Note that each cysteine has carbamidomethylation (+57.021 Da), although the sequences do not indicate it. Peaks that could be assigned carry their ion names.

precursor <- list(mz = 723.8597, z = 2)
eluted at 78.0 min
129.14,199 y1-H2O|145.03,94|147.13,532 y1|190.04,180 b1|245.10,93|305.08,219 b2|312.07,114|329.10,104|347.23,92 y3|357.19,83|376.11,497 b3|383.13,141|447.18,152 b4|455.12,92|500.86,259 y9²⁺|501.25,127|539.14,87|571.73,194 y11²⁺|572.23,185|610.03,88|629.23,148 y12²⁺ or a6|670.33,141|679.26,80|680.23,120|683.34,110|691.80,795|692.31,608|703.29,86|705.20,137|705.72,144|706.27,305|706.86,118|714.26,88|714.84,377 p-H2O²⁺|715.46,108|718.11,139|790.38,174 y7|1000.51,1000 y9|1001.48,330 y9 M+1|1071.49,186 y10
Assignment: (ac)-M(ox)DAAPIKEEGSLK
Match probability: 99%
Monoisotopic mass: 1445.7072 Da
Explained intensity: 52%
Backbone bonds with an ion: 7 of 12
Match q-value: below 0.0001
Protein match: Box C/D snoRNA protein 1 (Znhit6, Q3UFB2)
Residues whose order the peaks leave open: P5-I6, K7-G10, S11-L12

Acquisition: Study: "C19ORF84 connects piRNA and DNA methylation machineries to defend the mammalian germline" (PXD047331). Sample: Mus musculus. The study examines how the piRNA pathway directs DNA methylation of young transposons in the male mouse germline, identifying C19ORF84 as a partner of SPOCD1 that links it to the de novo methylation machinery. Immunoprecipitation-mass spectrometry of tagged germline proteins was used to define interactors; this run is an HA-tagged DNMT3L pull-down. Protease used: trypsin. Recorded with HCD fragmentation (instrument: Orbitrap Fusion Lumos). The fragment scans are low resolution (about ±0.5 m/z).